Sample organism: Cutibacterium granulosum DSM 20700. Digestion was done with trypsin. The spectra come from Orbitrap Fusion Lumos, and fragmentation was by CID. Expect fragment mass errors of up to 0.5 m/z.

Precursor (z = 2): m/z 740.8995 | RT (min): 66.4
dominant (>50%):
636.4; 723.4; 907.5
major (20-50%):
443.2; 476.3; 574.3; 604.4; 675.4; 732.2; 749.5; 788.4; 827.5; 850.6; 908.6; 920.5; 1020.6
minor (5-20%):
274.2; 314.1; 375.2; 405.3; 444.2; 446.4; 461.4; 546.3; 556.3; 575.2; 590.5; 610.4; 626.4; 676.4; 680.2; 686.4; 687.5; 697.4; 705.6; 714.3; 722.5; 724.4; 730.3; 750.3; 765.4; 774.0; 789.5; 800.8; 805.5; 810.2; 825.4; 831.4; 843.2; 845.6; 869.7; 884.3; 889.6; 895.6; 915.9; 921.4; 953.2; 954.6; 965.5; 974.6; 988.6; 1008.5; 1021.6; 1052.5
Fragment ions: y2 = 274.2, y3 = 375.2, y4 = 476.3, y5 = 636.4, y6 = 749.5, y7 = 850.6, y8 = 907.5, y9 = 1020.6, b4 = 461.4, b5 = 574.3, b8 = 845.6, b4-H2O = 443.2, b5-H2O = 556.3, b7-H2O = 714.3, b8-H2O = 827.5, a5 = 546.3, precursor-H2O++ = 732.2, b5 isotope = 575.2, y6 isotope = 750.3, y8 isotope = 908.6, y9 isotope = 1021.6
Top hit: EAFLLGTIC[Carbamidomethyl]TTVR
Confidence: 99%
Modified residues: carbamidomethylation on C9
Calculated mass: 1479.7756 Da
Intensity explained: 47%
Bond coverage: 8 of 12
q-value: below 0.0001
Observed mass: 1479.784 Da
Order taken from the database: E1-L4, V12-R13